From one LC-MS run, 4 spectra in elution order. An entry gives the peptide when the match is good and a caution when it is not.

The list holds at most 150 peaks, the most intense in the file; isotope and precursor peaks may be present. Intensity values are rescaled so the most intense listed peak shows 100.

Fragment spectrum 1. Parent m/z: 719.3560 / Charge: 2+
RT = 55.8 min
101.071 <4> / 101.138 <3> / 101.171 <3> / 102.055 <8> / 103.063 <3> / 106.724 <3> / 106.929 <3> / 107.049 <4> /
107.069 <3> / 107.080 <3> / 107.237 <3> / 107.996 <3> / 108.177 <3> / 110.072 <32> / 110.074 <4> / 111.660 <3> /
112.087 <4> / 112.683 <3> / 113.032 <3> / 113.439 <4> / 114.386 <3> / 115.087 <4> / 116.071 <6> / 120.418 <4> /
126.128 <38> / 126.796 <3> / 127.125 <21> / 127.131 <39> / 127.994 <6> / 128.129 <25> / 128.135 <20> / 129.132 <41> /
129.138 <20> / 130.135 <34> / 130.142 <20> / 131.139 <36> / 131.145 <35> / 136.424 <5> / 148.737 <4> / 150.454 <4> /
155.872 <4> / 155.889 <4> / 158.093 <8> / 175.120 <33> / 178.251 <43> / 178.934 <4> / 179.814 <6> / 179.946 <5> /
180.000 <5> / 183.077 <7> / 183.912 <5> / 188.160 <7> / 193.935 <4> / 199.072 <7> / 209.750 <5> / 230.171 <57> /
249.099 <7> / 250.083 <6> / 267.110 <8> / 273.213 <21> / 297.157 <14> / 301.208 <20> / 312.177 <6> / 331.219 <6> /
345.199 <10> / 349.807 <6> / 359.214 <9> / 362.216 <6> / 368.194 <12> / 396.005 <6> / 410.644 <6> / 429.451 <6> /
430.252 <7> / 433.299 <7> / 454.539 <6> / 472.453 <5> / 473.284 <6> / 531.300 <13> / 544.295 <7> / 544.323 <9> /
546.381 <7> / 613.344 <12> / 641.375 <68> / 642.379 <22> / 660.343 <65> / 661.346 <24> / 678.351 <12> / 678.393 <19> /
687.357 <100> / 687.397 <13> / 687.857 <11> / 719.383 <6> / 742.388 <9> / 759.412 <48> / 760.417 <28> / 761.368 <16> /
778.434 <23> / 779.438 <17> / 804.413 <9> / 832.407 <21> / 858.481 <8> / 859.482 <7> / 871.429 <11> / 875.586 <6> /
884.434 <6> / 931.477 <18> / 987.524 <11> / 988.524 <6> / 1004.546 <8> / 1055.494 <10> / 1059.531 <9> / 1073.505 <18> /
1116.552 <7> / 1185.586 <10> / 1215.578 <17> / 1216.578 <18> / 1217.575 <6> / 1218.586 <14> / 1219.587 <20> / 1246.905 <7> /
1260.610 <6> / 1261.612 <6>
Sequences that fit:
1. (tmt)-AW(ox)EEAVQGM(ox)R: low, 40%
2. something else: low, 60%
Measured neutral mass: 1436.697 Da
Assigned peaks:
y1	175.120
b1	301.208
b4	761.368
b5	832.407
b6	931.477
b7	1059.531
b8	1116.552
y1-NH3	158.093
y6-CH4SO	613.344
y7-CH4SO	742.388
y8-CH4SO	871.429
y9-CH4SO	1073.505
a1	273.213
a5	804.413
parent-CH4SO^2	687.357
Q immonium	101.071
E immonium	102.055
R-NH3 immonium	112.087
whole tag	230.171
reporter	126.128
reporter	127.125
reporter	127.131
reporter	128.129
reporter	128.135
reporter	129.132
reporter	129.138
reporter	130.135
reporter	130.142
reporter	131.139
reporter	131.145
parent-CH4SO^2 M+1	687.857

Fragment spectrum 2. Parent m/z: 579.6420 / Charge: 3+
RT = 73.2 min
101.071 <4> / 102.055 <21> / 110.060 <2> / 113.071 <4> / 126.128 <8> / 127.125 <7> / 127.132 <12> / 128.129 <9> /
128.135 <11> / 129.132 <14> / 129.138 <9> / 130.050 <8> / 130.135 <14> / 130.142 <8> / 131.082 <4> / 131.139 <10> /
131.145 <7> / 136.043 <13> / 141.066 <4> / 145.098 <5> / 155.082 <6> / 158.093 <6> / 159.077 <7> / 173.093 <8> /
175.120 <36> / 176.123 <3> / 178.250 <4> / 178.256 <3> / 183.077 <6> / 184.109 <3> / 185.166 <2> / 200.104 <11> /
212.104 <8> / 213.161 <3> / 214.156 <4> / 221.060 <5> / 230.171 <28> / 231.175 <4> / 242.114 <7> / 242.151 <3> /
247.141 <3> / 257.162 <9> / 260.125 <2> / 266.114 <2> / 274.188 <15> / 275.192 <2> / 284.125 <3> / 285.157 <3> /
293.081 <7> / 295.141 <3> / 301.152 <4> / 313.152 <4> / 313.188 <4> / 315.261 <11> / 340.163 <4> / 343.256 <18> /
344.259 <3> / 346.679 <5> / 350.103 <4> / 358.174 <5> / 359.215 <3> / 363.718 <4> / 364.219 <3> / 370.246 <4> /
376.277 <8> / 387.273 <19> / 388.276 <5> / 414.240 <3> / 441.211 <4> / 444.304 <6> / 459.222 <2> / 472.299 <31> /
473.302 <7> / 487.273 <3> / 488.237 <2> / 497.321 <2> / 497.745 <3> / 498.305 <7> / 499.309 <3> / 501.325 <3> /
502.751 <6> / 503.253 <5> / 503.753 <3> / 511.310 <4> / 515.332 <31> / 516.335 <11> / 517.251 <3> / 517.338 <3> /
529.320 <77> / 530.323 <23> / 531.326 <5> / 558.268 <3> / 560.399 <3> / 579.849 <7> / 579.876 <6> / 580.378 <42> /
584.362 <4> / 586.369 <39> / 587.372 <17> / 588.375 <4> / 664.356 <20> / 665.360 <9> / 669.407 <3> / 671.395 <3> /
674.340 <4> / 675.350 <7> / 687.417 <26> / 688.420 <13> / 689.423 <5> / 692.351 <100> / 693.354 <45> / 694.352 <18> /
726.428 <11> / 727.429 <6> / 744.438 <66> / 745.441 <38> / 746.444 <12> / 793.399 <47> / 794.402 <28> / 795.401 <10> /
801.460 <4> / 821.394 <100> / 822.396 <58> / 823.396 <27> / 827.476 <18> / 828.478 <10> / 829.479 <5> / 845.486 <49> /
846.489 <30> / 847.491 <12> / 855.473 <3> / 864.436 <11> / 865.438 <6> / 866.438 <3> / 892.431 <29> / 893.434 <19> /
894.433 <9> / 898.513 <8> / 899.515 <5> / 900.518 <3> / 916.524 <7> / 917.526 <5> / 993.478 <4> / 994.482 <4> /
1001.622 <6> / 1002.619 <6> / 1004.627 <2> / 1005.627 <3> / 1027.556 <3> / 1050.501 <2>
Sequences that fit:
1. (tmt)-IEGM(diox)EATGTAQIVR: high, 90%
Bond coverage: 13 of 13; Organism: Desulfitobacterium hafniense; Measured neutral mass: 1735.904 Da
Assigned peaks:
y1	175.120
y2	274.188
y3	387.273
y4	515.332
y5	586.369
y6	687.417
y7	744.438
y8	845.486
y9	916.524
b1	343.256
b2	472.299
b3	529.320
b4	692.351
b5	821.394
b6	892.431
b7	993.478
b8	1050.501
y1-NH3	158.093
y2-NH3	257.162
y3-NH3	370.246
y4-H2O	497.321
y4-NH3	498.305
y6-H2O	669.407
y7-H2O	726.428
y7-H2O^2	363.718
y8-H2O	827.476
y8-H2O^2	414.240
y9-H2O	898.513
y10-H2O	1027.556
b3-H2O	511.310
b4-H2O	674.340
a1	315.261
a2	444.304
a3	501.325
a4	664.356
a5	793.399
a6	864.436
internal TG-CO	131.082
internal TG-H2O	141.066
internal AT-CO	145.098
internal AT-H2O	155.082
internal TG	159.077
internal AT	173.093
internal IV-CO	185.166
internal AQ	200.104
internal IV	213.161
internal QI-CO	214.156
internal GM(diox)	221.060
internal TGT-H2O	242.114
internal QI	242.151
internal TGT	260.125
internal M(diox)E	293.081
internal TAQ	301.152
internal AQI	313.188
internal EGM(diox)	350.103
internal GTAQ	358.174
Q immonium	101.071
E immonium	102.055
whole tag	230.171
reporter	126.128
reporter	127.125
reporter	127.132
reporter	128.129
reporter	128.135
reporter	129.132
reporter	129.138
reporter	130.135
reporter	130.142
reporter	131.139
reporter	131.145
y1 M+1	176.123
whole tag M+1	231.175
y2 M+1	275.192
b1 M+1	344.259
y7-H2O^2 M+1	364.219
y3 M+1	388.276
b2 M+1	473.302
y4-NH3 M+1	499.309
y4 M+1	516.335
y4 M+2	517.338
b3 M+1	530.323
b3 M+2	531.326
y5 M+1	587.372
y5 M+2	588.375
a4 M+1	665.360
y6 M+1	688.420
y6 M+2	689.423
b4 M+1	693.354
b4 M+2	694.352
y7-H2O M+1	727.429
y7 M+1	745.441
y7 M+2	746.444
a5 M+1	794.402
a5 M+2	795.401
b5 M+1	822.396
b5 M+2	823.396
y8-H2O M+1	828.478
y8-H2O M+2	829.479
y8 M+1	846.489
y8 M+2	847.491
a6 M+1	865.438
a6 M+2	866.438
b6 M+1	893.434
b6 M+2	894.433
y9-H2O M+1	899.515
y9-H2O M+2	900.518
y9 M+1	917.526
b7 M+1	994.482

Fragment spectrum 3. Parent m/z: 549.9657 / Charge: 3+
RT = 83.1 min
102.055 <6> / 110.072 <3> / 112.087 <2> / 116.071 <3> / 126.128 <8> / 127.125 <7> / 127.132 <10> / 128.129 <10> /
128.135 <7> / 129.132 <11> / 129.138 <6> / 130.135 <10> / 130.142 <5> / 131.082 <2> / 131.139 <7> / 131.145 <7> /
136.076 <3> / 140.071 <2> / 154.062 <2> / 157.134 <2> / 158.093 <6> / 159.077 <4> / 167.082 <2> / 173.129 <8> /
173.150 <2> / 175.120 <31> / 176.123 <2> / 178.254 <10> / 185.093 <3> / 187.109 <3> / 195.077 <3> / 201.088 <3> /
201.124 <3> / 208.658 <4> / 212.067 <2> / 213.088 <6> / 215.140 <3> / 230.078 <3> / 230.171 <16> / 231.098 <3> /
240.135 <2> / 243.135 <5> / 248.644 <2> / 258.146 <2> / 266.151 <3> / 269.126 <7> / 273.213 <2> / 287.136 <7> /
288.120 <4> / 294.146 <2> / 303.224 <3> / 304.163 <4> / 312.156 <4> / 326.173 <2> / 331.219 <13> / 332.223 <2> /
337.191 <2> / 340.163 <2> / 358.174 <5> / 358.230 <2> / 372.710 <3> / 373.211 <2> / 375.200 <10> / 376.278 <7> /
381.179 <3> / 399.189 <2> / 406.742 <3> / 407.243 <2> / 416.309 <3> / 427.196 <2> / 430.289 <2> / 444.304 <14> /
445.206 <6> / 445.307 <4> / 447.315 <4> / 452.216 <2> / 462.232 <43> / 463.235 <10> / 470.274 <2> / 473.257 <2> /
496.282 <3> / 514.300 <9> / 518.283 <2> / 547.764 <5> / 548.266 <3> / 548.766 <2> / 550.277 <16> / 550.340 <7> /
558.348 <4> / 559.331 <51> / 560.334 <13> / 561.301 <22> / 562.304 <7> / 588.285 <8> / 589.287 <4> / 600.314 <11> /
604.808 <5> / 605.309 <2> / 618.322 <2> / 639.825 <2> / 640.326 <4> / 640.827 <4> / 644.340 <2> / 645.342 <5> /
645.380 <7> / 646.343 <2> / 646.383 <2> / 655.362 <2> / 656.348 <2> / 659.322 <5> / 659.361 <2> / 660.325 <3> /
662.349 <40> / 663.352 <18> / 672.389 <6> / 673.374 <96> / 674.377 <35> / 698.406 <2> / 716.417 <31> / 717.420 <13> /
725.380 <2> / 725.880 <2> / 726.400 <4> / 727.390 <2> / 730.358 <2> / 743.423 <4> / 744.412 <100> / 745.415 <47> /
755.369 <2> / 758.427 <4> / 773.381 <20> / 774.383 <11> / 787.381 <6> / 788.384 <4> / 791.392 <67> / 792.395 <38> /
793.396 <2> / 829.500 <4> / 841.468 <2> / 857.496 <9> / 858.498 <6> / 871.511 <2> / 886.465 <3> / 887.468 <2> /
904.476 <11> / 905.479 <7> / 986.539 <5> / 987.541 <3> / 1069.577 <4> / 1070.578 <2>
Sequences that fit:
1. (tmt)-TIN(deam)NAIETVSAER: high, 85%
2. (tmt)-TINN(deam)AIETVSAER: very low, 15%
Bond coverage: 12 of 12; Organism: Desulfitobacterium hafniense; Measured neutral mass: 1646.875 Da
Assigned peaks (first sequence):
y1	175.120
y2	304.163
y3	375.200
y4	462.232
y5	561.301
y6	662.349
y7	791.392
y8	904.476
b1	331.219
b2	444.304
b3	559.331
b4	673.374
b5	744.412
b6	857.496
b7	986.539
y1-NH3	158.093
y2-NH3	287.136
y3-NH3	358.174
y4-NH3	445.206
y6-H2O	644.340
y7-H2O	773.381
y8-H2O	886.465
b4-H2O	655.362
b4-NH3	656.348
b5-H2O	726.400
b5-NH3	727.390
b8-H2O	1069.577
a1	303.224
a2	416.309
a4	645.380
a5	716.417
a6	829.500
internal SA-CO	131.082
internal SA	159.077
internal TV-CO	173.129
internal VS	187.109
internal AE	201.088
internal TV	201.124
internal ET-H2O	213.088
internal IE-CO	215.140
internal N(deam)N	230.078
internal ET	231.098
internal VSA-H2O	240.135
internal IE	243.135
internal VSA	258.146
internal SAE	288.120
E immonium	102.055
R-NH3 immonium	112.087
whole tag	230.171
reporter	126.128
reporter	127.125
reporter	127.132
reporter	128.129
reporter	128.135
reporter	129.132
reporter	129.138
reporter	130.135
reporter	130.142
reporter	131.139
reporter	131.145
y1 M+1	176.123
b1 M+1	332.223
b2 M+1	445.307
y4 M+1	463.235
b3 M+1	560.334
y5 M+1	562.304
a4 M+1	646.383
y6 M+1	663.352
b4 M+1	674.377
a5 M+1	717.420
b5 M+1	745.415
y7-H2O M+1	774.383
y7 M+1	792.395
y7 M+2	793.396
b6 M+1	858.498
y8-H2O M+1	887.468
y8 M+1	905.479
b7 M+1	987.541
b8-H2O M+1	1070.578

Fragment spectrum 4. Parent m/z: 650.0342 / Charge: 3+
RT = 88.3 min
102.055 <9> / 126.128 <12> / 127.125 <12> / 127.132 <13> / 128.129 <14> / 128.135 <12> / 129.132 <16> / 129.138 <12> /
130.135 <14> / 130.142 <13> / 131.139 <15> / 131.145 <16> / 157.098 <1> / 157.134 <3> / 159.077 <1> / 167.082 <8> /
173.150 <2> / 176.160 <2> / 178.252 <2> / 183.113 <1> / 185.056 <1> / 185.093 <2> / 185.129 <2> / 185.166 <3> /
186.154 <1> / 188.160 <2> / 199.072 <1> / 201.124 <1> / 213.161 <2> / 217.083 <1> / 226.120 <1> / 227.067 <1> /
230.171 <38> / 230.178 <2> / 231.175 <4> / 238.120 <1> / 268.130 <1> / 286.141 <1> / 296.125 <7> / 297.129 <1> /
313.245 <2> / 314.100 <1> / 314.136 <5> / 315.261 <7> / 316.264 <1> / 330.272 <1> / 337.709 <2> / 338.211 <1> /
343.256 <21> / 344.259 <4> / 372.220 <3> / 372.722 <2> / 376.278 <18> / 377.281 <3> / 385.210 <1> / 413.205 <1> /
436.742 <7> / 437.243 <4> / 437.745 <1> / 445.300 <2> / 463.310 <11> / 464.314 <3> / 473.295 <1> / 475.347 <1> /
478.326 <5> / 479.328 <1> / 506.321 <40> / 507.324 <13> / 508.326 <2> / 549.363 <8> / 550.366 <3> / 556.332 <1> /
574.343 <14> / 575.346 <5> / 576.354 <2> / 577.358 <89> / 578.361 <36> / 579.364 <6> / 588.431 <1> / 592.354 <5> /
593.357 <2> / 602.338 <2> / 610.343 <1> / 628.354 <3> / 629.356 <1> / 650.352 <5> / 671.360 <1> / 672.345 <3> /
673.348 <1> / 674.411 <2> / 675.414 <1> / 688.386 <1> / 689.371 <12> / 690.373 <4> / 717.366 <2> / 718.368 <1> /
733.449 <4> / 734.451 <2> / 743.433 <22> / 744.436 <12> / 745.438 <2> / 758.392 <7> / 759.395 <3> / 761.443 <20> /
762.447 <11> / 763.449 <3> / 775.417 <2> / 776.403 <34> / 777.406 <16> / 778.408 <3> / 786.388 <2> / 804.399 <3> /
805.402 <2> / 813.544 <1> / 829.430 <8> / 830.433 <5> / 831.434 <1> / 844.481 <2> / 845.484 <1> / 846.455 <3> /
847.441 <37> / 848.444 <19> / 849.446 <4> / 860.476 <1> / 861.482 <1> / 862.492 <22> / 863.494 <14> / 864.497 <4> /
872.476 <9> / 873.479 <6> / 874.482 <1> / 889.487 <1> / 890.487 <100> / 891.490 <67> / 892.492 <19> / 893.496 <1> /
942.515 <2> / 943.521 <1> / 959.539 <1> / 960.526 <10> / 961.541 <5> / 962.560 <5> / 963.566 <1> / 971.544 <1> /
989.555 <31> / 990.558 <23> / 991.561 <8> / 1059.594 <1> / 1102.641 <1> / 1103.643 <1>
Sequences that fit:
1. (tmt)-LYAPSEVIASNE(-h2o)SK(tmt): low, 45%
2. (tmt)-LYAPSEVIAS(-h2o)NESK(tmt): low, 40%
3. something else: very low, 15%
Organism: Desulfitobacterium hafniense; Measured neutral mass: 1947.081 Da
Assigned peaks (first sequence):
y1	376.278
y2	463.310
y3	574.343
y4	688.386
y5	775.417
y6	846.455
y7	959.539
b1	343.256
b2	506.321
b3	577.358
b4	674.411
b5	761.443
b6	890.487
b7	989.555
b8	1102.641
y2-H2O	445.300
y3-H2O	556.332
y4-NH3	671.360
y5-NH3	758.392
y6-NH3	829.430
y7-NH3	942.515
b5-H2O	743.433
b6-H2O	872.476
b7-H2O	971.544
a1	315.261
a2	478.326
a3	549.363
a5	733.449
a6	862.492
internal PS-CO	157.098
internal IA-CO	157.134
internal AS	159.077
internal PS-H2O	167.082
internal PS	185.093
internal IA	185.129
internal VI-CO	185.166
internal E(-h2o)S	199.072
internal VI	213.161
internal SE	217.083
internal PSE-H2O	296.125
internal PSE	314.136
internal PSEV	413.205
E immonium	102.055
whole tag	230.171
reporter	126.128
reporter	127.125
reporter	127.132
reporter	128.129
reporter	128.135
reporter	129.132
reporter	129.138
reporter	130.135
reporter	130.142
reporter	131.139
reporter	131.145
whole tag M+1	231.175
internal PSE-H2O M+1	297.129
a1 M+1	316.264
b1 M+1	344.259
y1 M+1	377.281
y2 M+1	464.314
a2 M+1	479.328
b2 M+1	507.324
b2 M+2	508.326
a3 M+1	550.366
y3 M+1	575.346
y3 M+2	576.354
b3 M+1	578.361
b3 M+2	579.364
b4 M+1	675.414
a5 M+1	734.451
b5-H2O M+1	744.436
b5-H2O M+2	745.438
y5-NH3 M+1	759.395
b5 M+1	762.447
b5 M+2	763.449
y6-NH3 M+1	830.433
y6-NH3 M+2	831.434
a6 M+1	863.494
a6 M+2	864.497
b6-H2O M+1	873.479
b6-H2O M+2	874.482
b6 M+1	891.490
b6 M+2	892.492
b6 M+3	893.496
y7-NH3 M+1	943.521
b7 M+1	990.558
b7 M+2	991.561
b8 M+1	1103.643

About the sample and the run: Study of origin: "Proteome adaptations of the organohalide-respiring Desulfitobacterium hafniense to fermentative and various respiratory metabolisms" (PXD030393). Sample organism: Desulfitobacterium hafniense DCB-2. Conditions of this sample: strain: DCB-2; material: cells; extract: OFF-Gel peptide fraction; fraction: 02. The digestion used trypsin. Note that the data were acquired on Orbitrap Fusion Lumos with HCD fragmentation.